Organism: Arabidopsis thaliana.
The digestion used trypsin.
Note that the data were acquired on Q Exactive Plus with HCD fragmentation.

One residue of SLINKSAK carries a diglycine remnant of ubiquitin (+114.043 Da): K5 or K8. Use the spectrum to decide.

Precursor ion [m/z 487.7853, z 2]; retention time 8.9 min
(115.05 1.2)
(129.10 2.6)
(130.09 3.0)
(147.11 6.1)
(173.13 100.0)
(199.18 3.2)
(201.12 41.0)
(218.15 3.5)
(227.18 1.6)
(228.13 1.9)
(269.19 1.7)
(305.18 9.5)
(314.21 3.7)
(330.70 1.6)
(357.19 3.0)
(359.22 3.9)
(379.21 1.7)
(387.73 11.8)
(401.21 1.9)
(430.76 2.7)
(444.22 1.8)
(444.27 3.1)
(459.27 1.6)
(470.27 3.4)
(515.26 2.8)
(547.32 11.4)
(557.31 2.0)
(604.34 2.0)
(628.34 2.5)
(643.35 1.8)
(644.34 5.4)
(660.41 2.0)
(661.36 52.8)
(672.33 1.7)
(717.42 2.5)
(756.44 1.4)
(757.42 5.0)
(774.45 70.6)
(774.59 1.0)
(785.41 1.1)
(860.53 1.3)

ion(s): y1 at 147.11, y2 at 218.15 and y3 at 305.18 | fits: K5 | does not fit: K8. The modification is located at K5, i.e. SLINK[GG]SAK.

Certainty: 99%
Fragment ions: 129.10: y1-H2O, 130.09: y1-NH3, 147.11: y1, 173.13: a2, 199.18: int(LI-CO), 201.12: b2, 218.15: y2, 227.18: int(LI), 228.13: int(IN), 305.18: y3, 314.21: b3, 357.19: int(NK[GG]), 379.21: b6++, 387.73: y6++, 401.21: int(K[GG]SA), 444.22: int(NK[GG]S), 444.27: y7++, 470.27: int(INK[GG]), 515.26: int(NK[GG]SA), 547.32: y4, 557.31: int(INK[GG]S), 643.35: y5-H2O, 644.34: y5-NH3, 661.36: y5, 756.44: y6-H2O, 757.42: b6, 774.45: y6